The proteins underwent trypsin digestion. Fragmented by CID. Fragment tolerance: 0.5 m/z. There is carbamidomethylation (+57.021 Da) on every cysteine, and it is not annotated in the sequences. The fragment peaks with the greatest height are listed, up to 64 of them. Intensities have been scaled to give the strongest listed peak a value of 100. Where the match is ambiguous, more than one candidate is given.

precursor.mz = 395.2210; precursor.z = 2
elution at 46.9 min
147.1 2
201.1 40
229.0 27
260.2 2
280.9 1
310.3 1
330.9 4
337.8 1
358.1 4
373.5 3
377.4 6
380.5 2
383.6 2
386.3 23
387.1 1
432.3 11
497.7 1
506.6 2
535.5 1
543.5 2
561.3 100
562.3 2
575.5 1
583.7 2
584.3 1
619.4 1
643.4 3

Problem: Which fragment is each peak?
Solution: 260.2 (y2 +LK) | 432.3 (y4 +TA) | 561.3 (y5 +E) | 229.0 (b2 +DI) | 358.1 (b3 +E) | 643.4 (b6 +TAL) | 201.1 (a2) | 386.3 (prec-H2O²⁺) | 562.3 (y5 iso1)

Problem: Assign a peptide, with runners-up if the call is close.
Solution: DIETALK
Certainty: almost certain

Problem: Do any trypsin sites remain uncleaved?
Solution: No missed cleavages.

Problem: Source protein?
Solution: 5-dehydro-2-deoxygluconokinase (iolC, P42414), residues 286 to 292.

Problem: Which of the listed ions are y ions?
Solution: y2, y4 and y5.